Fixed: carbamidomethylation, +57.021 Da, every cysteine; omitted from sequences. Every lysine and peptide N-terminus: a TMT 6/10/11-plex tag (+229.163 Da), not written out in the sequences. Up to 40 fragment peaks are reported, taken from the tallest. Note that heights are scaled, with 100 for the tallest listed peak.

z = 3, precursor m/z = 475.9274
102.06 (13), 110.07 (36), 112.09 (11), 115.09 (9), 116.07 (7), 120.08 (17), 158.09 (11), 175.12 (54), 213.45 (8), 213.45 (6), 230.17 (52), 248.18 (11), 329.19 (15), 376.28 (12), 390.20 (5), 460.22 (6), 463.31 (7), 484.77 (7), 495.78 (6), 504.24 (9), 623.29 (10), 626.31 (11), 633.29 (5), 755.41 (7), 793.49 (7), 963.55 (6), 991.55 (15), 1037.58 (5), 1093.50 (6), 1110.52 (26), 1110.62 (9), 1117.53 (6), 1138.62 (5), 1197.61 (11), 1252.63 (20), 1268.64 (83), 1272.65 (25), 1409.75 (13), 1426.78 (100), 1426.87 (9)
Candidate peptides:
  CNEKFNR (confidence 98%)
Formula: C55[13C]8H102N16[15N]2O17S; Calculated mass: 1424.7600 Da; Precursor error: +0.3 ppm; Source protein: Uridylate-specific endoribonuclease (ENDOU, P21128); Residues: 28-34; Measured neutral mass: 1424.760 Da
Annotated peaks: imm E at 102.06, imm R-NH3 at 112.09, imm F at 120.08, y1-NH3 at 158.09, y1 at 175.12, whole tag at 230.17, b1 at 390.20, b4++ at 495.78, b2 at 504.24, b3 at 633.29, y4 at 793.49

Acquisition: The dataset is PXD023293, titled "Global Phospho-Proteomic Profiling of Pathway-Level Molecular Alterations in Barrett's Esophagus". Organism: Homo sapiens. The sample: material: esophageal biopsy; multiplexed: Barrett's esophagus, paired adjacent normal and non-Barrett's control biopsies. The proteins were cleaved with trypsin. Instrument for these spectra: Q Exactive HF-X. Where isotope peaks gave a fragment's charge, it was converted to its singly charged m/z.